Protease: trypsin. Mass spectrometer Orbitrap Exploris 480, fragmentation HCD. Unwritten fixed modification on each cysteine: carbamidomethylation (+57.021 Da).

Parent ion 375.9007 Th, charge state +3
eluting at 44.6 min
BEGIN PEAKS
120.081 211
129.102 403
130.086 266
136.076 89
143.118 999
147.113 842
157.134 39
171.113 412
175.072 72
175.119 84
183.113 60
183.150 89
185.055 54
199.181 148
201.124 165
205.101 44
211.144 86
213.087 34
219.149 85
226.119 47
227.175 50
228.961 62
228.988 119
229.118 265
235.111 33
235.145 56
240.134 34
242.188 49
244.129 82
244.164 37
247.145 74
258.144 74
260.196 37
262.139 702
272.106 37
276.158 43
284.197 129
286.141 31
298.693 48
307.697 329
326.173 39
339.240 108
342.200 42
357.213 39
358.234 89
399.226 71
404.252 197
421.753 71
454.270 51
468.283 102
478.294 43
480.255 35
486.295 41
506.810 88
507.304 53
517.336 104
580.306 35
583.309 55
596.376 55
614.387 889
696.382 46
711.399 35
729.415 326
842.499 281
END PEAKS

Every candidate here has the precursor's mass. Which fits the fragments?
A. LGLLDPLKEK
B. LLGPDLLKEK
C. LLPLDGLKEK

Choose A, LGLLDPLKEK. Matched b and y ions per candidate: 13 for A, 9 for B and 6 for C.

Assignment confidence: high, 99%
Interpreted peaks: [(129.10, "y1-H2O"), (130.09, "y1-NH3"), (143.12, "a2"), (147.11, "y1"), (171.11, "b2"), (183.15, "int PL-CO"), (199.18, "int LL-CO"), (201.12, "int LD-CO"), (211.14, "int PL"), (213.09, "int DP"), (227.18, "int LL"), (229.12, "int LD"), (242.19, "int LK"), (258.14, "y2-H2O"), (276.16, "y2"), (284.20, "b3"), (298.69, "y5-H2O^2"), (307.70, "y5^2"), (326.17, "int LDP"), (339.24, "int PLK"), (342.20, "int LLD"), (399.23, "int GLLD"), (404.25, "y3"), (421.75, "y7^2"), (454.27, "int DPLK"), (468.28, "int PLKE"), (478.29, "y8^2"), (506.81, "y9^2"), (517.34, "y4"), (596.38, "y5-H2O"), (614.39, "y5"), (711.40, "y6-H2O"), (729.42, "y6"), (842.50, "y7")]